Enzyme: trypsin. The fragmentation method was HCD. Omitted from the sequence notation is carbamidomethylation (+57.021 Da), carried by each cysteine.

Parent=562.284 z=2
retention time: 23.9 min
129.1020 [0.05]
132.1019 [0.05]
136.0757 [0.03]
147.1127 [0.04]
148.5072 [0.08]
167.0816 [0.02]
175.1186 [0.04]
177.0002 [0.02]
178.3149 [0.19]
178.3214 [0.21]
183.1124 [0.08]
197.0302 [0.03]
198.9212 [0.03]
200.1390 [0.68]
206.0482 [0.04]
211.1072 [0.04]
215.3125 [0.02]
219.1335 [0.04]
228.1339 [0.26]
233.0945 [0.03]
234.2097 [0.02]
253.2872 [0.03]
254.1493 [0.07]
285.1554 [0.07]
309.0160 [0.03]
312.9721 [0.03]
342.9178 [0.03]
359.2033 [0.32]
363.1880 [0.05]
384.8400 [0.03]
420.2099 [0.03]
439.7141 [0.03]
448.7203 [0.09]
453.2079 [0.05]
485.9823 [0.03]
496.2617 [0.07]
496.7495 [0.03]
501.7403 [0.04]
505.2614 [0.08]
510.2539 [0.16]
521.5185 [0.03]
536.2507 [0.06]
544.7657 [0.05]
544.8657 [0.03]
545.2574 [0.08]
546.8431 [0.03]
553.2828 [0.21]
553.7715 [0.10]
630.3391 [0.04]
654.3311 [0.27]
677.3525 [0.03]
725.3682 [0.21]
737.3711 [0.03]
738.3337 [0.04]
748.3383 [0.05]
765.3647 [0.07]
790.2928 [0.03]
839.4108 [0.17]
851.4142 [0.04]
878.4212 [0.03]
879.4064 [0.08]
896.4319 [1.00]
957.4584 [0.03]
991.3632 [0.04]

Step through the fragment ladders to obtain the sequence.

Precursor: m/z 562.284; charge: 2+; neutral mass: 1122.553 Da.

The y series is read from the C-terminus and starts from water plus a proton (19.018):
y1 175.1186: +156.1008 = R
y3 359.2033: +184.0847 = a gap, perhaps P + S
y4 496.2617: +137.0584 = H
y5 553.2828: +57.0211 = G
y6 654.3311: +101.0483 = T
y7 725.3682: +71.0371 = A
y8 839.4108: +114.0426 = N
y9 896.4319: +57.0211 = G
Interval from the last y ion to the full peptide (MH+): 227.13 = a gap, perhaps A + R, or L/I + N, or Q + V

b ladder from the N-terminus, baseline proton = 1.007:
b2 228.1339: +227.1266 = a gap, perhaps A + R, or L/I + N, or Q + V
b3 285.1554: +57.0215 = G
b(n) 765.3647: +480.2093 = an unresolved gap
Delta (MH+ - H2O - last b): 340.19 = an unresolved gap

Reading, N- to C-terminus: <gap 227.1266>GNATGH<gap 184.0847>R (unresolved stretches are given as masses).

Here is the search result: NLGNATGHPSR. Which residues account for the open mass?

227.1266 Da is NL, whose residues add up to 227.127.
184.0847 Da is PS, whose residues add up to 184.085.
Its calculated mass is 1122.553 Da, and the precursor gives 1122.553.

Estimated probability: 0.99
Interpreted peaks: 175.1186 y1 | 359.2033 y3 | 496.2617 y4 | 553.2828 y5 | 654.3311 y6 | 725.3682 y7 | 363.1880 y7 2+ | 839.4108 y8 | 420.2099 y8 2+ | 896.4319 y9 | 448.7203 y9 2+ | 505.2614 y10 2+ | 228.1339 b2 | 285.1554 b3 | 765.3647 b8 | 878.4212 y9-H2O | 879.4064 y9-NH3 | 439.7141 y9-H2O 2+ | 496.7495 y10-NH3 2+ | 211.1072 b2-NH3 | 453.2079 b5-NH3 | 748.3383 b8-NH3 | 200.1390 a2 | 737.3711 a8 | 553.7715 prec-NH3 2+